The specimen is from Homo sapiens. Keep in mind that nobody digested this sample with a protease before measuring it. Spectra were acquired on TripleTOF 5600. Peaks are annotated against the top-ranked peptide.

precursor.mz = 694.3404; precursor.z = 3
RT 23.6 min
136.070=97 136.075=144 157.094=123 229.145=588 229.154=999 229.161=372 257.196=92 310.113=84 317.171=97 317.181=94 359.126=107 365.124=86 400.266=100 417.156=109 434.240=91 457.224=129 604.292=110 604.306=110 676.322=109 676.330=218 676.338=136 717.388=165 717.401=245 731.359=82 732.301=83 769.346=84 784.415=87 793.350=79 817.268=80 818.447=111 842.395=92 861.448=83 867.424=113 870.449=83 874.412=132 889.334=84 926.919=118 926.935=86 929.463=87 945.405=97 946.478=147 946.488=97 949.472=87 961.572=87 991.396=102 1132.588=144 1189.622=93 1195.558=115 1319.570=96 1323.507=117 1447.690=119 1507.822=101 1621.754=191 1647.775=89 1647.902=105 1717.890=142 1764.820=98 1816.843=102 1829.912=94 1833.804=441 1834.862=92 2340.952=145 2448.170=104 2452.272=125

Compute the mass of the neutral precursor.
2079.999 Da. Working: subtract the proton mass 1.00728 from the m/z, then multiply by 3.

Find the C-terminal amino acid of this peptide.
The residue is leucine or isoleucine (L/I).

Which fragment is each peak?
y2 +PL 229.154
b5 457.224
b6 +F 604.306
b7 +I 717.388
b8 +T 818.447
b9 +Q 946.488
b10 +W 1132.588
b11 +G 1189.622
b13 +EE 1447.690
b15 +SS 1621.754
b18 2+ +GSS 926.919
b9-NH3 929.463
b18-H2O 1834.862
a2 157.094

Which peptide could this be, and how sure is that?
1. SPSGKFITQWGEESSGSSPL (prob. 99%)

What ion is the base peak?
m/z 229.154 is identified as y2, representing the last 2 residues (PL), charge 1+.

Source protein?
Peptidyl-glycine alpha-amidating monooxygenase (PAM, P19021), residues 660 to 679.

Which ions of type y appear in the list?
y2.

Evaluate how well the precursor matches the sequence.
Calculation gives m/z 694.3322, hence an error of +11.7 ppm.